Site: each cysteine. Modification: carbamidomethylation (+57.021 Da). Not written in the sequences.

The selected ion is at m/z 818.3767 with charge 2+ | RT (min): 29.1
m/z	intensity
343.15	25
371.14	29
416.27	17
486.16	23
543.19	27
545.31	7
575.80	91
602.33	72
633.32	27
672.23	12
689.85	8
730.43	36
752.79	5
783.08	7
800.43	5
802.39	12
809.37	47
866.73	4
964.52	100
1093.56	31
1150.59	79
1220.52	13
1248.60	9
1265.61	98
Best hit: CN[-17.0265]IDGEFSKGELQR, probability 0.90
PTMs: ammonia loss on N2 | Formula: C68H106N20O25S | Share of listed intensity explained: 97% | Bonds covered: 9 of 13 | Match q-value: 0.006
Peaks accounted for: a3 (343.15); b3 (371.14); y3 (416.27); b4 (486.16); b5 (543.19); y4 (545.31); y10^2 (575.80); y5 (602.33); y11^2 (633.32); b6 (672.23); y12^2 (689.85); y6 (730.43); y7-17 (800.43); precursor-18^2 (809.37); y8 (964.52); y9 (1093.56); y10 (1150.59); b11 (1220.52); y11-17 (1248.60); y11 (1265.61)

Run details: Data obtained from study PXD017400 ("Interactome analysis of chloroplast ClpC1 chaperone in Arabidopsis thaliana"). Taxon: Arabidopsis thaliana. Sample details: material: rosette leaf, StrepTactin affinity eluate. Digestion of the proteins employed trypsin. The peptides were measured on Q Exactive.